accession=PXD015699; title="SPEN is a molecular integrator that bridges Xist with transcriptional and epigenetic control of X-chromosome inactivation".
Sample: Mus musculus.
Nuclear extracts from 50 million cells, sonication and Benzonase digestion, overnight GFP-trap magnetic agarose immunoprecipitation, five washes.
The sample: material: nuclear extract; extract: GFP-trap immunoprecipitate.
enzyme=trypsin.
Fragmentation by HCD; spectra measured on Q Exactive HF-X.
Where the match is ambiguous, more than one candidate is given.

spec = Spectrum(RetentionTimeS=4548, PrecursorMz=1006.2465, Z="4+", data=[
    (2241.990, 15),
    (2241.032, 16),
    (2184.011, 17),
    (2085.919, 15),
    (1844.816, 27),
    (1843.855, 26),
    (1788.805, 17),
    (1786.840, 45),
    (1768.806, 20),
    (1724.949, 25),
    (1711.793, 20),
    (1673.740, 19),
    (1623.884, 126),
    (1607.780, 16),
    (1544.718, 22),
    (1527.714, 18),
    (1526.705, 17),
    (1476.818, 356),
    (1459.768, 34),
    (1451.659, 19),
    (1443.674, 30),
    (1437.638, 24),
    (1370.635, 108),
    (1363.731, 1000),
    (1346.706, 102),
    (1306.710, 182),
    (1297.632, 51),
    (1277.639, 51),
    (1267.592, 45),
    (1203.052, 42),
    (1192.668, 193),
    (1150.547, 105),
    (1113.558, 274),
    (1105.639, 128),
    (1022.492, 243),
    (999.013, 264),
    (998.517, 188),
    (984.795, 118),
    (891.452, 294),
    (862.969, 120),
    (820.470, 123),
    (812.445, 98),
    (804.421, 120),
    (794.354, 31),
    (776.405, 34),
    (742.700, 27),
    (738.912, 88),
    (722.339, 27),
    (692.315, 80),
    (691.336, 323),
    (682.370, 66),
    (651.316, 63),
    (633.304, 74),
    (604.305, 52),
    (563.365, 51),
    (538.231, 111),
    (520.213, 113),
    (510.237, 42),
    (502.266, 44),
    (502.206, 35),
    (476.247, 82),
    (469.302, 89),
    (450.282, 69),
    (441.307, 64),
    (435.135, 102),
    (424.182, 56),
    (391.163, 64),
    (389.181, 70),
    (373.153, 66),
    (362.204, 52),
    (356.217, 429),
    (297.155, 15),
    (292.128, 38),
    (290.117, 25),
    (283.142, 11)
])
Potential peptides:
1. ILEIPGPGDNQQVGDLHQTELGPSGVGYQMSISQNGTGK, very likely
Modified residues: none
Monoisotopic mass: 4020.9487 Da
Precursor error: +2.0 ppm
Source protein: Enhancer of mRNA-decapping protein 3 (Edc3, Q8K2D3)
Location: 64-102
Protein's organism: Mus musculus
Residues the ladder does not order: I1-E3, P5-V26, G27-Y28, G36-K39
Labelled peaks:
b(3) 356.217
y(7) 691.336
y(9) 891.452
y(10) 1022.492
y(8) 804.421
y(13) 1370.635
y(11) 1150.547
b(4) 469.302
y(5) 476.247
a(4) 441.307
int. PGPGD 424.182
y(6) 604.305
y(4) 362.204
y(35)-NH3^2+ 1768.806